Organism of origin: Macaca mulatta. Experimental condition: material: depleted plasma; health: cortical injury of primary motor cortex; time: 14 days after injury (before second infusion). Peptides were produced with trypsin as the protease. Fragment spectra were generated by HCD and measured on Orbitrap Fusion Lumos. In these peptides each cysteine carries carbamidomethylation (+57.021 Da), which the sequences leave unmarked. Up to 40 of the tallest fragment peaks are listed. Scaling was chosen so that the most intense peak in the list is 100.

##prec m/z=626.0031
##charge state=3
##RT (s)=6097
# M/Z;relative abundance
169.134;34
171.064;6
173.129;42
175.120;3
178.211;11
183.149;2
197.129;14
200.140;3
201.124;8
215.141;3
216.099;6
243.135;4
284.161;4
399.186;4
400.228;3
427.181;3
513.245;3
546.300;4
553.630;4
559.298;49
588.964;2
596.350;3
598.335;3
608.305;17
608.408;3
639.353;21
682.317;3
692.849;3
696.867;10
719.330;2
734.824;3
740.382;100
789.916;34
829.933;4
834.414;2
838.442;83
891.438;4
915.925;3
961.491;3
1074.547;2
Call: SLPVSDSVLSGFEQRVR (confidence 0.90)
Mods: none
Molecular formula: C81H134N24O27
Backbone bonds with an ion: 7 of 16
Precursor neutral mass: 1874.987 Da
Order not shown by the fragments: S1-L2, S7-V8, L9-V16
Peak annotations: internal PV-CO 169.134, a2 173.129, y1 175.120, internal PV 197.129, b2 201.124, internal PVS 284.161, internal PVSD 399.186, y9 2+ 546.300, y15 3+ 559.298, y11 2+ 639.353, y12 2+ 696.867, y13 2+ 740.382, y14 2+ 789.916, y15-NH3 2+ 829.933, y15 2+ 838.442, y8-NH3 961.491